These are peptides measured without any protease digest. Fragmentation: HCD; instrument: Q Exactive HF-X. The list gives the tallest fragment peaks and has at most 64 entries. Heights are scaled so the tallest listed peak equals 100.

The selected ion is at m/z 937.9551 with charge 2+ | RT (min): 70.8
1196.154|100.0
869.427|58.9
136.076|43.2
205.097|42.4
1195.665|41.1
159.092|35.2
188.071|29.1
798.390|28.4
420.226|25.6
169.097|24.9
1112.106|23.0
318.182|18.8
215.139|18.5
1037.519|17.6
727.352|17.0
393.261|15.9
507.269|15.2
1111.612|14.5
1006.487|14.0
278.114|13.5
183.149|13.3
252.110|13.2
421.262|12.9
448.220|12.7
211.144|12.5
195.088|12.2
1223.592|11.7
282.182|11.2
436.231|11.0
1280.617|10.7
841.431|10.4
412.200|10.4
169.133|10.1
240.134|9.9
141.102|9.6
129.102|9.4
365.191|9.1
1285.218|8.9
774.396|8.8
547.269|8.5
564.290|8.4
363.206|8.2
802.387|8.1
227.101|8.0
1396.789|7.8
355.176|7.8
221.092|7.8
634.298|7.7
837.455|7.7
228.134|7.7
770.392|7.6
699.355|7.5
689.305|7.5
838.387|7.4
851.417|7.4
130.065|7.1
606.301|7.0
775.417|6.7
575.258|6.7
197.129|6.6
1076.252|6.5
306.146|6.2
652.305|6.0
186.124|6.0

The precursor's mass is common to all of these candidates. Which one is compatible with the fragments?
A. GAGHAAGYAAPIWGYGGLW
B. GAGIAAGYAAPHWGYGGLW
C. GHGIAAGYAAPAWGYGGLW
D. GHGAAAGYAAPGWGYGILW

Candidate C.

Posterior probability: 99%
Marked peaks:
- y1+, 205.097
- y2+, 318.182
- y6+, 652.305
- y7+, 838.387
- y9+, 1006.487
- b2+, 195.088
- b3+, 252.110
- b4+, 365.191
- b5+, 436.231
- b6+, 507.269
- b7+, 564.290
- b8+, 727.352
- b9+, 798.390
- b10+, 869.427
- b12+, 1037.519
- b13+, 1223.592
- b14+, 1280.617
- b10-H2O+, 851.417
- a8+, 699.355
- a9+, 770.392
- a10+, 841.431
- GGL internal, 228.134
- AAP internal, 240.134
- GYG internal, 278.114
- YAA internal, 306.146
- PAW internal, 355.176
- PAWG internal, 412.200
- PAWGY internal, 575.258
- immonium Y, 136.076
- immonium W, 159.092